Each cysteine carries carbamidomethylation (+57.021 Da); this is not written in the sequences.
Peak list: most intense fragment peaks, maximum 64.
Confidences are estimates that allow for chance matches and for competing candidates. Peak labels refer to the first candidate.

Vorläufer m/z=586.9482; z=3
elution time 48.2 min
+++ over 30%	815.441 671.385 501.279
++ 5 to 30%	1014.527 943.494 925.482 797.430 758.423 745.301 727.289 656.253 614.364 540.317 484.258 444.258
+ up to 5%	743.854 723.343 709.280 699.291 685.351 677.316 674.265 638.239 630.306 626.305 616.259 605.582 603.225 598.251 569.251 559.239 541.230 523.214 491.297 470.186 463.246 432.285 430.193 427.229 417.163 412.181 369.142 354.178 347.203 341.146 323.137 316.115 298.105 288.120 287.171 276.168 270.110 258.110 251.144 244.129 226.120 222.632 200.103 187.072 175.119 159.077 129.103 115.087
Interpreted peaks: y1 +R (175.119), y2 +T (276.168), y3 +A (347.203), y4 +P (444.258), y4 2+ (222.632), y5 +G (501.279), y5 2+ (251.144), y6 +L (614.364), y7 +G (671.385), y8 +S (758.423), y9 +G (815.441), y10 +Q (943.494), y11 +A (1014.527), b3 +AAT (244.129), b5 +GE (430.193), b6 +E (559.239), b7 +G (616.259), b8 +E (745.301), y4-NH3 (427.229), y5-NH3 (484.258), y9-H2O (797.430), y10-H2O (925.482), y10-H2O 2+ (463.246), b3-H2O (226.120), b5-H2O (412.181), b6-H2O (541.230), b7-H2O (598.251), b8-H2O (727.289), a2 (115.087), int TG (159.077), int GE (187.072), int AQ (200.103), int GEA (258.110), int TGE-H2O (270.110), int TGE (288.120), int GEE-H2O (298.105), int GEE (316.115), int TGEE (417.163)
ID: AATGEEGEAQGSGLGPATR
How sure: confident
Other possibilities: n/a
Elemental formula: C70H115N23O30
Calculated monoisotopic mass: 1757.8180 Da
Precursor error: +2.7 ppm
Cleavages seen: 15 of 18
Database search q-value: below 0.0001
Protein match: 40s ribosomal protein S14, putative (BN1205_049265, A0A125YXW4)
Species: Toxoplasma gondii
Neutral mass: 1757.823 Da
Residues the ladder does not order: A1-T3, G4-E5

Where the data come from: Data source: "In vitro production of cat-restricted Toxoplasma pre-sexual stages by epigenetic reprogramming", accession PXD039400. Organisms in this study: Homo sapiens and Toxoplasma gondii RH. Experimental condition: strain: RH AP2XII-1 mAID / AP2XI-2 mAID; material: infected human foreskin fibroblast cells; genotype: AP2XII-1 and AP2XI-2 conditional double knockdown (auxin-inducible degron); treatment: indole-3-acetic acid (AP2 depletion); time: 48 h; medium: DMEM with 10% fetal bovine serum. Enzymatic digestion was performed using trypsin. Instrument = Q Exactive HF.